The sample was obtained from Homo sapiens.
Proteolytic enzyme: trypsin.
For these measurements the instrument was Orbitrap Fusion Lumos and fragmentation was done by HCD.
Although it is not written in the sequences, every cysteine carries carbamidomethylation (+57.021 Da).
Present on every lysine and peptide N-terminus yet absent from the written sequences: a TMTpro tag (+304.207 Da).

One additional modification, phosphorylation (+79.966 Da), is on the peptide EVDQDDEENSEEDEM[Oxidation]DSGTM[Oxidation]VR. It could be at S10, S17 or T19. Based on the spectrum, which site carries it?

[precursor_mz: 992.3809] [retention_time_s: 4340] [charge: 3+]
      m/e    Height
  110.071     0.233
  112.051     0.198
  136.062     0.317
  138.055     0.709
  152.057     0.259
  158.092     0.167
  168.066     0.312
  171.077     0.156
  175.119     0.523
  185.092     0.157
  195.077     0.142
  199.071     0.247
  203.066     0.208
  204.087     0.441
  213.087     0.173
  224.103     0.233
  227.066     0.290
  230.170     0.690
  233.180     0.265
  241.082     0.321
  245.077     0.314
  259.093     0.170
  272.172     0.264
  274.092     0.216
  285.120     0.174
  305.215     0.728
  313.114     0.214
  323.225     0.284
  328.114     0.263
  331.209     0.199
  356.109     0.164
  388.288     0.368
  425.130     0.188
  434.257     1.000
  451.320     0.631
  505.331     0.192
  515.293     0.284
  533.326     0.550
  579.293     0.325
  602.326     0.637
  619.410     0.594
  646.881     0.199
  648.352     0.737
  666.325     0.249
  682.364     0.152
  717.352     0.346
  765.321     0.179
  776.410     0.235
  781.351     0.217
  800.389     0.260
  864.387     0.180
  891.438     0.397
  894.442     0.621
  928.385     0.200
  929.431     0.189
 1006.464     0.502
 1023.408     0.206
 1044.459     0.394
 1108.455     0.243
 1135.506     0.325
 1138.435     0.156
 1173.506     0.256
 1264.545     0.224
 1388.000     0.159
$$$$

With the modification on S10 there is a fit to y6 at 666.325, y7 at 781.351 and y8 at 928.385; with it on S17 there is not. Checked against y5 at 579.293, y6 at 666.325 and y7 at 781.351: S10 fits, no fit for T19. The modified site is S10, giving EVDQDDEENS[Phospho]EEDEM[Oxidation]DSGTM[Oxidation]VR.

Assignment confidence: 0.99
Marked peaks: 175.119: y1 | 579.293: y5 | 666.325: y6 | 781.351: y7 | 928.385: y8 | 434.257: b1 | 533.326: b2 | 648.352: b3 | 776.410: b4 | 891.438: b5 | 1006.464: b6 | 1135.506: b7 | 1264.545: b8 | 158.092: y1-NH3 | 515.293: y5-CH4SO | 602.326: y6-CH4SO | 717.352: y7-CH4SO | 864.387: y8-CH4SO | 1108.455: y10-CH4SO | 505.331: a2 | 305.215: tag ion